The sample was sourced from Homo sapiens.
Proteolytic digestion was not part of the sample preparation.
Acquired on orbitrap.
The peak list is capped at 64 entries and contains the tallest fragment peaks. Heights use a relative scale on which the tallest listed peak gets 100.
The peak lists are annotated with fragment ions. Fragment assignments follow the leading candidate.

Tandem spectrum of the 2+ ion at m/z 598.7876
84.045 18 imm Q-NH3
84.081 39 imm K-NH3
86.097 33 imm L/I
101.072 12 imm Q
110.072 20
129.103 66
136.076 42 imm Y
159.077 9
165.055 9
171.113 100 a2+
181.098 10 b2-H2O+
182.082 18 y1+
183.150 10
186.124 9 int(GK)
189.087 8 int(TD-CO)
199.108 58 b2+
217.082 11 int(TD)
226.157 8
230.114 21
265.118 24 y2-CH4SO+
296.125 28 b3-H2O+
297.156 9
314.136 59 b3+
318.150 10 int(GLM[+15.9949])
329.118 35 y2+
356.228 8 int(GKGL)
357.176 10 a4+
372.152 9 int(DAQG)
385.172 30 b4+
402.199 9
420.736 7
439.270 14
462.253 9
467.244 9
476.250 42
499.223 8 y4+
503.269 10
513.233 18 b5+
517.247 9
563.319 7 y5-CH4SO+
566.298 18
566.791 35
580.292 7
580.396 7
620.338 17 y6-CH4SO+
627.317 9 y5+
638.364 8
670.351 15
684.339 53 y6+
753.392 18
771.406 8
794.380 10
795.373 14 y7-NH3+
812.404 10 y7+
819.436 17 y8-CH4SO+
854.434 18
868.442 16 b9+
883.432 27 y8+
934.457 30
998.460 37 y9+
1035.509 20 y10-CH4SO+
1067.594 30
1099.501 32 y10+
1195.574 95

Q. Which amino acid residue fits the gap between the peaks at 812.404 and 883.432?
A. Spacing 71.028 -> alanine (A), residue mass 71.037.

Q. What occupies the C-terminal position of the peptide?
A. Tyrosine, Y.

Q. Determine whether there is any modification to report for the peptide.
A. Yes, the peptide has oxidation on M10.

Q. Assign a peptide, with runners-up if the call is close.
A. PTDAQGKGLM[+15.9949]Y, probability 99%

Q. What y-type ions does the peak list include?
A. y1, y2, y4, y5, y6, y7, y8, y9 and y10.

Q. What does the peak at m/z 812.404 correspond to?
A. The m/z 812.404 peak is y7+, meaning the last 7 residues (QGKGLMY), charge 1+.

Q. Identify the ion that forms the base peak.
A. It is a2+ at m/z 171.113: the first 2 residues (PT), charge 1+, minus CO.

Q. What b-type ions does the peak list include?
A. b2, b3, b4, b5 and b9.